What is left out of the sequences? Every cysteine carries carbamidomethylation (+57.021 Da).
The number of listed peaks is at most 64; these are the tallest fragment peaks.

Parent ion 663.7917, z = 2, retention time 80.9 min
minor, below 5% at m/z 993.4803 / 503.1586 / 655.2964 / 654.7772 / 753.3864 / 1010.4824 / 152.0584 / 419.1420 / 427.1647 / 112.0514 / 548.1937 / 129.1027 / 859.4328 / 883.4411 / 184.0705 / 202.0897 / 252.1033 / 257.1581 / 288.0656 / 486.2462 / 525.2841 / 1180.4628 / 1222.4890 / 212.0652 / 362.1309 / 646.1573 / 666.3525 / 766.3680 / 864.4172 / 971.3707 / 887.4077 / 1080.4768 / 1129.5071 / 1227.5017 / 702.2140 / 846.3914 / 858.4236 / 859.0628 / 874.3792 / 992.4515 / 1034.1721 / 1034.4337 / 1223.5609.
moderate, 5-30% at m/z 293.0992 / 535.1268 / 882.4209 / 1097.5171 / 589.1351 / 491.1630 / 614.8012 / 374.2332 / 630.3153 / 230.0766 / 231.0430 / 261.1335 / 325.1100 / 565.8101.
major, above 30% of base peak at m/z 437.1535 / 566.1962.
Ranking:
#1 NDSQESYEVQK [0.99]
Modifications: none | Chemical formula: C54H83N15O24 | Calculated mass: 1325.5735 Da | Error: -3.5 ppm | Explained intensity: 17% | Bond coverage: 7 of 10 | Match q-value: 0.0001 | Order not fixed by the main ion series: N1-D2, Y7-E8, V9-Q10
Labelled peaks: 882.4209: y7; 1097.5171: y9; 374.2332: y3; 230.0766: b2; 654.7772: p-H2O²⁺; 753.3864: y6; 1010.4824: y8; 427.1647: b4-H2O; 129.1027: y1-H2O; 486.2462: y4-NH3; 1180.4628: b10; 212.0652: b2-H2O; 666.3525: y5; 864.4172: y7-H2O; 1080.4768: y9-NH3; 992.4515: y8-H2O

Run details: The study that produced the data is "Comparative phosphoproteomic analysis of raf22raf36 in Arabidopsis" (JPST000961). This one is from Arabidopsis thaliana. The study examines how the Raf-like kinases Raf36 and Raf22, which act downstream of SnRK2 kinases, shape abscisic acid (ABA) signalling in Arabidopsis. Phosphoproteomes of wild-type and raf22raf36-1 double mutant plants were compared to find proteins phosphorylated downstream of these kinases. Peptides were generated by digestion with trypsin. Data acquired on TripleTOF 5600.